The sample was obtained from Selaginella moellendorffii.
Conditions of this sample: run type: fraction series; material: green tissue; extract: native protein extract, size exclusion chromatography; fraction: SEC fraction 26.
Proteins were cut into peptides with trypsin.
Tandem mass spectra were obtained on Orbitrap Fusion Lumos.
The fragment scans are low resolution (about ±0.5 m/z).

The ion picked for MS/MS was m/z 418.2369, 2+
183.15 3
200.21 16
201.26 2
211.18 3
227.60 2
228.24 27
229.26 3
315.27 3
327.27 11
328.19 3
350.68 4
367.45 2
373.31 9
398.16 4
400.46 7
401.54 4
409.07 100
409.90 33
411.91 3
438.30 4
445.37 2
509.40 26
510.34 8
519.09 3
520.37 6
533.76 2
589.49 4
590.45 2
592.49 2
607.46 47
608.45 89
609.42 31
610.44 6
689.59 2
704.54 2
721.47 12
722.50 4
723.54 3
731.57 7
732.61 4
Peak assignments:
m/z 438.30: y3
m/z 509.40: y4
m/z 608.45: y5
m/z 721.47: y6
m/z 228.24: b2
m/z 327.27: b3
m/z 704.54: y6-17
m/z 211.18: b2-17
m/z 200.21: a2
m/z 409.07: precursor-18^2
m/z 510.34: y4 13C
m/z 609.42: y5 13C
m/z 722.50: y6 13C
Likeliest peptide: NLVAYQK [0.98]
Modified residues: none; Calculated mass: 834.4600 Da; Precursor mass error: -0.8 ppm; Matched intensity: 66%; Order not shown by the fragments: Y5-K7